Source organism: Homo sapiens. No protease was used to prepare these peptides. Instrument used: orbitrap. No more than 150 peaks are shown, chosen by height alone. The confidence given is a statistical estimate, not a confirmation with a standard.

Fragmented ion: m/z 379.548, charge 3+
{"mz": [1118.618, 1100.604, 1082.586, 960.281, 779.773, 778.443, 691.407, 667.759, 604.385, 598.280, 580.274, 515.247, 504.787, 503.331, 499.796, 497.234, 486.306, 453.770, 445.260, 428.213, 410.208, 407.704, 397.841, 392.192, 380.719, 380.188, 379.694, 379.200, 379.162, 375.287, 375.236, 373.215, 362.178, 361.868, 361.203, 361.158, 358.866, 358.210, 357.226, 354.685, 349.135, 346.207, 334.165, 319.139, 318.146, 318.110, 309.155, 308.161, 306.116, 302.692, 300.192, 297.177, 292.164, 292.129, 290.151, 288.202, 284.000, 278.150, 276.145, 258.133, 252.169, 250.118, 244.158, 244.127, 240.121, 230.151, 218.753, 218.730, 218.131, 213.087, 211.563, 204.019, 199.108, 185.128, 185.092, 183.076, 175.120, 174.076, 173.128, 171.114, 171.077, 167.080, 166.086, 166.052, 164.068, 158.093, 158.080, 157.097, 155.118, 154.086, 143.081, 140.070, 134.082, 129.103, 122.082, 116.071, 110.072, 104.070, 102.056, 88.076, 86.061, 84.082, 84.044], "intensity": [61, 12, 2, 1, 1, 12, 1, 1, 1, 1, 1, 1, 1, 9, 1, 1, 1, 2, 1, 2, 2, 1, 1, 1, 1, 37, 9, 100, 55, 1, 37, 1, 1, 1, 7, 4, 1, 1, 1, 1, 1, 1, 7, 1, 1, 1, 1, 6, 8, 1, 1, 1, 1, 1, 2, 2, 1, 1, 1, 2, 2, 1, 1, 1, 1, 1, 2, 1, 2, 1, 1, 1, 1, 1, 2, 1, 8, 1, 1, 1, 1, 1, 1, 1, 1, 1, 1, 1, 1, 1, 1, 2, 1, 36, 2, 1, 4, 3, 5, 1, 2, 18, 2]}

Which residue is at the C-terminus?
Residue: arginine (R).

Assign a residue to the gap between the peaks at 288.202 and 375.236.
The separation is 87.034, consistent with serine (S) at residue mass 87.032.

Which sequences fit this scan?
ETKSSTKSLR
Conf.: 0.99
Competing matches: nothing close

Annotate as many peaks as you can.
  84.044 immonium E-18
  84.082 immonium K-17
  102.056 a1
  158.093 y1-17
  175.120 y1
  213.087 b2-18
  252.169 y4^2+
  288.202 y2
  302.692 y5^2+
  346.207 y6^2+
  357.226 y3-18
  358.210 y3-17
  375.236 y3
  428.213 b4-18
  445.260 y8-17^2+
  453.770 y8^2+
  486.306 y4-17
  503.331 y4
  515.247 b5-18
  604.385 y5
  691.407 y6
  778.443 y7

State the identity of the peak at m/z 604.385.
m/z 604.385: y5, the last 5 residues (TKSLR), charge 1+.

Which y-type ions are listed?
y1, y2, y3, y4, y5, y6, y7 and y8.

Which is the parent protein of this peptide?
E3 ubiquitin-protein ligase TRIM62 (TRIM62, Q9BVG3), residues 166 to 175.